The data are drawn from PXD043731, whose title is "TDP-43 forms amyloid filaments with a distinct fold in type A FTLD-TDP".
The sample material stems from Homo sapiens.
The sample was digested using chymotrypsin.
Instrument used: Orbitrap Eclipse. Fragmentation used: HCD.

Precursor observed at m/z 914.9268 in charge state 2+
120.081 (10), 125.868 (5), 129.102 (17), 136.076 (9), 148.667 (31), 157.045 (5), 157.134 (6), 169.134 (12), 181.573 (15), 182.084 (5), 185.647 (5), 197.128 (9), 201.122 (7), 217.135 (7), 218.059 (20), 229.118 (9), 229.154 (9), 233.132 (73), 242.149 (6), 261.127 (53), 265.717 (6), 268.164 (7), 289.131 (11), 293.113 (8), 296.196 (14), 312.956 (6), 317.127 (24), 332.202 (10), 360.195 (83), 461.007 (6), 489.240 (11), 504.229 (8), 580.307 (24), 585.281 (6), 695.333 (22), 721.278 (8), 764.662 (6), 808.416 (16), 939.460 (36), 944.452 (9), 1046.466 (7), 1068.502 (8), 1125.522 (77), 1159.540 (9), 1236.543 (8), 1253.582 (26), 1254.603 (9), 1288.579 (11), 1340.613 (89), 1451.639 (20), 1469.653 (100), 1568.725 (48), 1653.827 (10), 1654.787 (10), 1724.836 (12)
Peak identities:
580.307: y4
695.333: y5 +D
808.416: y6 +I
939.460: y7 +M
1068.502: y8 +E
1125.522: y9 +G
1253.582: y10 +Q
1340.613: y11 +S
1469.653: y12 +E
1568.725: y13 +V
261.127: b2 +M(ox)L
360.195: b3 +V
489.240: b4 +E
293.113: y2-18
1451.639: y12-18
197.128: b2-64
296.196: b3-64
233.132: a2
332.202: a3
201.122: int VE-28
229.118: int VE
136.076: immonium Y
Hits: {"M(ox)LVESQGEMIDRIEY": "confident"}
Chemical formula: C77H125N19O28S2
Mass error: +0.4 ppm
Backbone bonds with an ion: 10 of 14
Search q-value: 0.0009
Observed mass: 1827.839 Da
Peptide ends: one end was not made by the enzyme